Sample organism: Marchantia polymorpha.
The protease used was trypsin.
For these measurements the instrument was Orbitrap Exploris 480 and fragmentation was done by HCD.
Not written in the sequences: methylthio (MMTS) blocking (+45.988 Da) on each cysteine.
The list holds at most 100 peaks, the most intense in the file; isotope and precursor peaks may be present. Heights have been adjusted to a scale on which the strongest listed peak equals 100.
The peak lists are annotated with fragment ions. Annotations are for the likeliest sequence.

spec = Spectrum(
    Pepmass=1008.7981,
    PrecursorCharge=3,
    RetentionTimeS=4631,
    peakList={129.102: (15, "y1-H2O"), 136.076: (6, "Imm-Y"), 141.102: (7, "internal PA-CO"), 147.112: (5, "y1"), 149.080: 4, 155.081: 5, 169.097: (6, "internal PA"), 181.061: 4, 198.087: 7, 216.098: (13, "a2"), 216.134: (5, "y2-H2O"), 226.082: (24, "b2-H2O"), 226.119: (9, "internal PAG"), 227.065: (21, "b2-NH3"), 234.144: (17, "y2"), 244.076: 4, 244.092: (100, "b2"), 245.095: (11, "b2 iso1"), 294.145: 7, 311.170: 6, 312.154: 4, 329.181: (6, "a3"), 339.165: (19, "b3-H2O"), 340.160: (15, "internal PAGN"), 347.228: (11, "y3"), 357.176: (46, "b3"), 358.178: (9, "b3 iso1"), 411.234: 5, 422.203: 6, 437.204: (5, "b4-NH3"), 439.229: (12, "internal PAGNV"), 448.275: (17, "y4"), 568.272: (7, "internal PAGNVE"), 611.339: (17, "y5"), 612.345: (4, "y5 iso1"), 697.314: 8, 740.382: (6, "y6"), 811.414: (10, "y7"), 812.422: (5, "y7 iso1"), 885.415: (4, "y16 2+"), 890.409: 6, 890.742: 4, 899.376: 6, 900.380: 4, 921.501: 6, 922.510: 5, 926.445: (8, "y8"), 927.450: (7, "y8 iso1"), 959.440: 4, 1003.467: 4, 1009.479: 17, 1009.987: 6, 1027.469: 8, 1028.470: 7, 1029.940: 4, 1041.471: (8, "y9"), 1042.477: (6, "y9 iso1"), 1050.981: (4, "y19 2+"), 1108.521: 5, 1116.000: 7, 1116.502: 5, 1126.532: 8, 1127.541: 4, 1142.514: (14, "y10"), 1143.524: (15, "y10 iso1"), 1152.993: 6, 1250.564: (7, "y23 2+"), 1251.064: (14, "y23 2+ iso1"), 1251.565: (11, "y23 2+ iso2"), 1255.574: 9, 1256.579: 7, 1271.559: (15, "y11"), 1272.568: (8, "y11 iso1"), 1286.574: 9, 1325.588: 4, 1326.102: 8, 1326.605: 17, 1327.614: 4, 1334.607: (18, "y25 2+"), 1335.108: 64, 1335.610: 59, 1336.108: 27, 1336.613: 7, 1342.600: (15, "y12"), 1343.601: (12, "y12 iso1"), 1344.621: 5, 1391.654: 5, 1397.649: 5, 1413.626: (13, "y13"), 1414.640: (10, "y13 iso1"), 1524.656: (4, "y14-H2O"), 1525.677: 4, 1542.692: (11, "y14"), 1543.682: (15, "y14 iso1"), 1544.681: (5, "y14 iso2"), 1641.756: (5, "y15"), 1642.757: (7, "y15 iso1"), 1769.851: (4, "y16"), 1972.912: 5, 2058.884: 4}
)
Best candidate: QDIPAGNVEESDKVEAAETDDAEYTLSK
Probability: 99%
PTMs: none | Formula: C126H198N32O54 | Calculated monoisotopic mass: 3023.3731 Da | Mass error: -0.2 ppm | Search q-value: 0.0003 | Observed mass: 3023.372 Da | Order not shown by the fragments: Q1-D2, P4-A5, G6-E9, E10-D12